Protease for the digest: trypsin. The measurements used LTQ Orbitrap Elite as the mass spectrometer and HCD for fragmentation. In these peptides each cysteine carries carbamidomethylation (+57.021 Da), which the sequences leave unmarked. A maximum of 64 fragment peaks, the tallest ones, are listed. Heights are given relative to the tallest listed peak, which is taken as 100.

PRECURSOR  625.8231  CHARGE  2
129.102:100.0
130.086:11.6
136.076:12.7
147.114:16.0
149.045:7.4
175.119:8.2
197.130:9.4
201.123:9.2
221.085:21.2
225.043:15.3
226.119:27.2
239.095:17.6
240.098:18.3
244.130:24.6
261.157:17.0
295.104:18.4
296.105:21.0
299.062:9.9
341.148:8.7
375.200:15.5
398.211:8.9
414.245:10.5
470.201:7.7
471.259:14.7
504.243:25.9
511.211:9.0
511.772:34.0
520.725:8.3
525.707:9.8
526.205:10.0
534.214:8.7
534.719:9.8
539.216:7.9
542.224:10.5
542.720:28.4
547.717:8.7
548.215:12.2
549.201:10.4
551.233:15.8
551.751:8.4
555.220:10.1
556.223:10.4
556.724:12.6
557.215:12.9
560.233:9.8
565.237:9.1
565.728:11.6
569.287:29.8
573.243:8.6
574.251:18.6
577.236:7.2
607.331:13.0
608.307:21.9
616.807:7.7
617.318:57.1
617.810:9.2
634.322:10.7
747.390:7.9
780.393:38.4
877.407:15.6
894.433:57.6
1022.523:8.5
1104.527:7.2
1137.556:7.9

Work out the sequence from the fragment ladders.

The precursor ion at m/z 625.8231 carries charge 2+, so its neutral mass is 1249.632 Da.

The y ions, taken from the C-terminus, build up from water plus a proton (19.018):
y1 147.114: +128.096 = K
y2 261.157: +114.043 = N
y3 375.200: +114.043 = N
y4 504.243: +129.043 = E
y5 617.318: +113.075 = L/I
y6 780.393: +163.075 = Y
y7 894.433: +114.040 = N
y8 1022.523: +128.090 = K
y9 1137.556: +115.033 = D
Mass difference, last y ion to MH+: 113.08 = L/I

b series (read from the N-terminus; start 1.007, a proton):
b 471.259: +470.252 = a stretch that the mass alone does not identify
b 634.322: +163.063 = Y
b 1104.527: +470.205 = a stretch that the mass alone does not identify
From the last b ion to the whole peptide (MH+ - H2O): 128.10 = K

Result: LDKNYIENNK, 1249.630 Da (calculated). Note that the steps do not separate L from I.

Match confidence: 99%
Fragment ions:
ion	m/z
y1	147.114
y2	261.157
y3	375.200
y4	504.243
y5	617.318
y6	780.393
y7	894.433
y8	1022.523
y8²⁺	511.772
y9	1137.556
y9²⁺	569.287
b4	471.259
b5	634.322
b9	1104.527
y1-H2O	129.102
y1-NH3	130.086
y2-NH3	244.130
y7-NH3	877.407
a2	201.123
Y immonium	136.076